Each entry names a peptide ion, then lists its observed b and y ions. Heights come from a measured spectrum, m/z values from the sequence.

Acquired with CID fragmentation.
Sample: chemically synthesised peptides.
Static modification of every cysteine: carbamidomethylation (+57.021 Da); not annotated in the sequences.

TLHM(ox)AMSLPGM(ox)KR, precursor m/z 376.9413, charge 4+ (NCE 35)
169.762 -> 1 <y4+++>
175.119 -> 8 <y1>
202.113 -> 1 <y5+++>
215.139 -> 10 <b2>
225.628 -> 2 <y3++>
239.807 -> 4 <y6+++>
250.120 -> 1 <b4++>
254.139 -> 3 <y4++>
302.665 -> 76 <y5++>
312.498 -> 5 <y8+++>
336.177 -> 4 <y9+++>
351.159 -> 11 <b6++>
352.198 -> 27 <b3>
359.207 -> 34 <y6++>
385.189 -> 11 <y10+++>
394.675 -> 5 <b7++>
402.723 -> 38 <y7++>
430.875 -> 100 <y11+++>
444.215 -> 36 <b12+++>
450.249 -> 22 <y3>
451.217 -> 13 <b8++>
468.244 -> 67 <y8++>
468.570 -> 67 <y12+++>
499.233 -> 4 <b4>
499.744 -> 4 <b9++>
503.762 -> 5 <y9++>
507.271 -> 11 <y4>
570.270 -> 2 <b5>
577.280 -> 9 <y10++>
604.324 -> 21 <y5>
701.311 -> 1 <b6>
702.351 -> 1 <y12++>
717.408 -> 1 <y6>
788.343 -> 2 <b7>
804.440 -> 1 <y7>
901.427 -> 1 <b8>

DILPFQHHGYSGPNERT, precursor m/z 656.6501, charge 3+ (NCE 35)
203.108 -> 1 <y3++>
229.118 -> 6 <b2>
260.130 -> 1 <y4++>
276.167 -> 1 <y2>
308.656 -> 1 <y5++>
337.167 -> 1 <y6++>
342.202 -> 2 <b3>
380.683 -> 1 <y7++>
405.209 -> 1 <y3>
426.224 -> 1 <b7++>
439.255 -> 1 <b4>
462.215 -> 1 <y8++>
490.725 -> 1 <y9++>
494.754 -> 1 <b8++>
519.252 -> 1 <y4>
523.264 -> 1 <b9++>
559.255 -> 1 <y10++>
586.324 -> 1 <b5>
604.796 -> 2 <b10++>
616.305 -> 1 <y5>
627.784 -> 2 <y11++>
648.312 -> 2 <b11++>
673.326 -> 1 <y6>
676.823 -> 1 <b12++>
691.813 -> 1 <y12++>
714.382 -> 1 <b6>
725.349 -> 1 <b13++>
760.358 -> 3 <y7>
765.348 -> 4 <y13++>
782.371 -> 1 <b14++>
813.874 -> 100 <y14++>
846.892 -> 1 <b15++>
851.441 -> 1 <b7>
870.416 -> 20 <y15++>
923.422 -> 1 <y8>
980.443 -> 2 <y9>
988.500 -> 1 <b8>
1045.521 -> 1 <b9>
1117.502 -> 1 <y10>
1208.585 -> 1 <b10>
1254.561 -> 1 <y11>
1295.617 -> 1 <b11>
1352.638 -> 1 <b12>
1382.620 -> 1 <y12>

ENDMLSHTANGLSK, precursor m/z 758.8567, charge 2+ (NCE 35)
234.145 -> 8 <y2>
244.093 -> 1 <b2>
347.229 -> 2 <y3>
359.120 -> 11 <b3>
404.250 -> 9 <y4>
414.171 -> 6 <b7++>
414.222 -> 6 <y8++>
457.738 -> 4 <y9++>
490.160 -> 4 <b4>
500.214 -> 1 <b9++>
514.280 -> 7 <y10++>
518.293 -> 12 <y5>
557.235 -> 2 <b10++>
579.800 -> 32 <y11++>
589.330 -> 21 <y6>
603.244 -> 8 <b5>
637.314 -> 24 <y12++>
642.288 -> 1 <b12++>
685.804 -> 6 <b13++>
690.276 -> 47 <b6>
690.378 -> 47 <y7>
694.335 -> 20 <y13++>
827.335 -> 56 <b7>
827.437 -> 56 <y8>
914.469 -> 100 <y9>
928.383 -> 11 <b8>
999.420 -> 8 <b9>
1027.553 -> 32 <y10>
1113.463 -> 8 <b10>
1158.594 -> 8 <y11>
1170.484 -> 4 <b11>
1273.620 -> 4 <y12>
1283.568 -> 21 <b12>
1370.600 -> 8 <b13>